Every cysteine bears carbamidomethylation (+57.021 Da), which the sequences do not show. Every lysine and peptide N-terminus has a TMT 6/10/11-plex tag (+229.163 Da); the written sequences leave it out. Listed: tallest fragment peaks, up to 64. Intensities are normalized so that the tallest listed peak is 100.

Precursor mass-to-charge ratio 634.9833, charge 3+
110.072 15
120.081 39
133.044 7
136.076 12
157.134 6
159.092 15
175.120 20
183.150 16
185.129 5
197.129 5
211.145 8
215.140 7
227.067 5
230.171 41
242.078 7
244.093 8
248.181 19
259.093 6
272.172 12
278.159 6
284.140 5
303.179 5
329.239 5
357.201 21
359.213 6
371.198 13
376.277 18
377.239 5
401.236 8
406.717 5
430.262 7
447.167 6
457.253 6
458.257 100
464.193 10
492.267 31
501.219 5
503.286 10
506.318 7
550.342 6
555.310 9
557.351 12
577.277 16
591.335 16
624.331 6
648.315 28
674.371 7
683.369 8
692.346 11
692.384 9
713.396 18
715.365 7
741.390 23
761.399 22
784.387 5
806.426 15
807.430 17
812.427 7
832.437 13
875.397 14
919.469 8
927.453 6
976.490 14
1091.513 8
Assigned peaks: b4 = 458.26, whole tag = 230.17, y5 = 648.32, b6 = 741.39, y6 = 761.40, y1 = 175.12, a6 = 713.40, y4 = 577.28, imm W = 159.09, y9 = 976.49, y7 = 832.44, y3 = 464.19, b5 = 555.31, y8 = 919.47, y10 = 1091.51, internal-AN(+0.98)G = 244.09, b3 = 401.24, imm C(cam) = 133.04, b7 = 812.43, a4 = 430.26, b8 = 927.45, y3-NH3 = 447.17
Peptide call: GGGGPWAN(+0.98)GSALALCQ(+0.98)R
Match confidence: 99%
Next best: none close
PTMs: deamidation on N8 and deamidation on Q16 | Calculated mass: 1901.9257 Da | Mass error: +1.3 ppm | Backbone bonds with an ion: 13 of 16 | Protein match: Mucolipin-1 (Mcoln1, Q99J21) | Taxon: Mus musculus | Residues whose order the peaks leave open: G1-G3, C15-Q16

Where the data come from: The biological material was derived from Mus musculus. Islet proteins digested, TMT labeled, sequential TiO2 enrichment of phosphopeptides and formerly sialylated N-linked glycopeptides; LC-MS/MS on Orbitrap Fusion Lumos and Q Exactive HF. Experimental condition: strain: C57BL/6J; material: pancreatic islets.